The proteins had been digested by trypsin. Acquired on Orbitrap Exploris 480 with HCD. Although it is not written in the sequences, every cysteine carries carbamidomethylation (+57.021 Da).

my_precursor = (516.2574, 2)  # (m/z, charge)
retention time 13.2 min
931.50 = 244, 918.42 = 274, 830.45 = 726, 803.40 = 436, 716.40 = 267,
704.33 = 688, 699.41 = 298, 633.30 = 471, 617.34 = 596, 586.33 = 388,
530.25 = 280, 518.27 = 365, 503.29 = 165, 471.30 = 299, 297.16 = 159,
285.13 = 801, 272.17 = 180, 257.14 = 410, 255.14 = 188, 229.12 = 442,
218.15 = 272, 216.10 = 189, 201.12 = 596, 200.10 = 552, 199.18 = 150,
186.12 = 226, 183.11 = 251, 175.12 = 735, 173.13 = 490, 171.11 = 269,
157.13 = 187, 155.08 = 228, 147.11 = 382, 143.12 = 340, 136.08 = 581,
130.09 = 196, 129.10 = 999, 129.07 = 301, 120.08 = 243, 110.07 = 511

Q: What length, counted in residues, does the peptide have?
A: 10 amino acid residues.

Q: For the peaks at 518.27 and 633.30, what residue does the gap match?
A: A gap of 115.03 fits aspartate (D), residue mass 115.03.

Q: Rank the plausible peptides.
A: LDVADNTGAR
Reliability: 0.99

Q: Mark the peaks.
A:
m/z 175.12: y1+
m/z 201.12: a2+
m/z 229.12: b2+
m/z 518.27: y5+
m/z 633.30: y6+
m/z 704.33: y7+
m/z 803.40: y8+
m/z 918.42: y9+

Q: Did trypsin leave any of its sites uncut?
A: Zero missed sites.

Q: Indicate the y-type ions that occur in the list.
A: y1, y5, y6, y7, y8 and y9.